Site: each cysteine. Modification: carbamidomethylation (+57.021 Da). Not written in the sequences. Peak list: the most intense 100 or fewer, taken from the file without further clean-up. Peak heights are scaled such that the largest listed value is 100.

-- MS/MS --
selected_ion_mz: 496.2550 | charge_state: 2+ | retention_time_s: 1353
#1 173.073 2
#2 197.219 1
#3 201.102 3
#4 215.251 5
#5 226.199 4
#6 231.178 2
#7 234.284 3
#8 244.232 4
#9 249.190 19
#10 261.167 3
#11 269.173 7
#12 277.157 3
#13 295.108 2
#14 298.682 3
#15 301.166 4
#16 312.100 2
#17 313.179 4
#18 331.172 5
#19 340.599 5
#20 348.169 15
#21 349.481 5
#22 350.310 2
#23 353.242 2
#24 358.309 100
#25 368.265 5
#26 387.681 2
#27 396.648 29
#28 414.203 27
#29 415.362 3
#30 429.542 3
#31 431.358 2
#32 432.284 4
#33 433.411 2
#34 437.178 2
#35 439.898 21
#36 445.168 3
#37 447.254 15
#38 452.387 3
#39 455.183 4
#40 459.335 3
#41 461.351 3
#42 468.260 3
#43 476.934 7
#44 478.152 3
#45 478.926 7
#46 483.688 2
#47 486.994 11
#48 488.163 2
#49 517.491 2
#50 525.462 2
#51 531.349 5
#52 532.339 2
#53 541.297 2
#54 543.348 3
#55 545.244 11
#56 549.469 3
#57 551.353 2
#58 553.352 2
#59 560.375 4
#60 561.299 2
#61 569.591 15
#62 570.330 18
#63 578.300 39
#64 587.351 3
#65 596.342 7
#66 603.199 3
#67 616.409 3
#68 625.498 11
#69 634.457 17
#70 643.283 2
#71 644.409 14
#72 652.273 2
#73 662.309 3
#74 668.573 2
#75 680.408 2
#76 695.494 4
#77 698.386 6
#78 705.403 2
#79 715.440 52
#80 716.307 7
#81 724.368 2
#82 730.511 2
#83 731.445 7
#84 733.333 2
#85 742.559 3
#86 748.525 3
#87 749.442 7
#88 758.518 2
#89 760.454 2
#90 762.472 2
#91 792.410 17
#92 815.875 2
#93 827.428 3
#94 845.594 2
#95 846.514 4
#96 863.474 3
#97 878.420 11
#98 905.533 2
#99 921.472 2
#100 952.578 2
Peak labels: 277.157 -> b2 | 331.172 -> y3-NH3 | 414.203 -> b3 | 447.254 -> y4 | 545.244 -> b4 | 578.300 -> y5 | 878.420 -> y7
Possible peptides:
* LYHMVSNK	0.99
Modified residues: none
Molecular formula: C44H70N12O12S
Calculated monoisotopic mass: 990.4957 Da
Precursor mass error: -0.2 ppm
Explained intensity: 16%
Measured neutral mass: 990.495 Da

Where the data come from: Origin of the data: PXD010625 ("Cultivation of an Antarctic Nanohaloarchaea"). The sample: run type: fraction series; organism: Candidatus Nanohaloarchaeum antarcticus with Halorubrum lacusprofundi (enrichment co-culture); material: cells (whole cell protein extract); extract: SDS-PAGE gel slice, in-gel trypsin digest; fraction: gel slice 52-95 kDa. Protease: trypsin. Acquisition was done on Orbitrap Fusion Lumos.